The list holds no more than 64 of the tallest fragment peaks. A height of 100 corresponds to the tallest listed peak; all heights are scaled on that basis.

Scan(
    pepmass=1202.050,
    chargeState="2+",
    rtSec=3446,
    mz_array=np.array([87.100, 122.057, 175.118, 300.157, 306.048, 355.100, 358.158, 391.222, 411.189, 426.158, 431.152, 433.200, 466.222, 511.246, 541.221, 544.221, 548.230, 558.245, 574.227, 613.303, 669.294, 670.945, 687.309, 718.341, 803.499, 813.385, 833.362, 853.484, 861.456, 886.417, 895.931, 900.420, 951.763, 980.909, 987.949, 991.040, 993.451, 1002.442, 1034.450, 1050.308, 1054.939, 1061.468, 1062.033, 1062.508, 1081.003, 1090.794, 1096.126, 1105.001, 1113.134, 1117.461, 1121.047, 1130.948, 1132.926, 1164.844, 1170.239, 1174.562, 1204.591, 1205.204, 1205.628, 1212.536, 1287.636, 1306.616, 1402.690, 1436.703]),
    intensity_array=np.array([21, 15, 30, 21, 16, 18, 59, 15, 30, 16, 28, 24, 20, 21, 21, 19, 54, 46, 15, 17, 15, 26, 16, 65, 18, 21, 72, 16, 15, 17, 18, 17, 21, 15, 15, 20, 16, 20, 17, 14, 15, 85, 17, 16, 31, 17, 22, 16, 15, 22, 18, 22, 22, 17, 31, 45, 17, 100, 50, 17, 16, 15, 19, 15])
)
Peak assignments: 175.118 = y1 | 433.200 = y3 | 548.230 = y4 | 718.341 = y6 | 833.362 = y7 | 1061.468 = y9 | 1174.562 = y10 | 1287.636 = y11 | 1402.690 = y12 | 987.949 = y17^2 | 358.158 = b3 | 558.245 = b5 | 886.417 = b8 | 411.189 = b4-H2O | 1212.536 = b11-NH3 | 300.157 = internal-DLA
Peptide: EDLAEQSIDDLLDIDGIDEER (confidence 0.99)
Modifications: none
Monoisotopic mass: 2402.0973 Da
Matched intensity: 38%
From protein: Transcription termination/antitermination protein NusA (nusA, Q88DV6)
Residues: 459-479
Organism: Pseudomonas putida
Order not fixed by the main ion series: E1-L3, Q6-I8, D13-I14, G16-I17

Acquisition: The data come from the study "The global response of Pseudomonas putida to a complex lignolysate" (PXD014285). Material from Pseudomonas putida KT2440 was analysed. Conditions of this sample: strain: KT2440; material: cell pellet; time: 10 hours. Protease: trypsin. The instrument used was 6550 iFunnel Q-TOF LC/MS.